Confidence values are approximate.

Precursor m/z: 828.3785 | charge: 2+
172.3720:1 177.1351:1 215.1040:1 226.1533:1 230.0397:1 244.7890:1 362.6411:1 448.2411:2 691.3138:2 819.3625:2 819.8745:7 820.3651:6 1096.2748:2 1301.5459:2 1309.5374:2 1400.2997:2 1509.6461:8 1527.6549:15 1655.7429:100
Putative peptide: KPEEEGSAHQDTAEK
Match confidence: fairly confident, 90%
Modified residues: none; Formula: C67H106N20O29; Intensity explained: 89%; Precursor neutral mass: 1654.742 Da; Order taken from the database: E4-H9, Q10-D11, T12-E14
Assigned peaks: y4 448.2411, y6 691.3138, y12 1301.5459, y14 1527.6549, b2 226.1533, b14 1509.6461, precursor-18(2+) 819.3625, precursor-17(2+) 819.8745, precursor 1655.7429

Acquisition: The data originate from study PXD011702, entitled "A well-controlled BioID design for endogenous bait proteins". Sample organism: Homo sapiens. Sample conditions: strain: HCT116; material: cells; treatment: doxorubicin and biotin; dose: doxorubicin 1 µM; biotin 50 µM; time: 24 h; medium: McCoy's 5A with dialyzed FBS; extract: streptavidin enrichment of biotinylated proteins. The protease used was trypsin. The spectra were recorded on Q Exactive. Charge deconvolution was applied to those fragments whose charge was readable.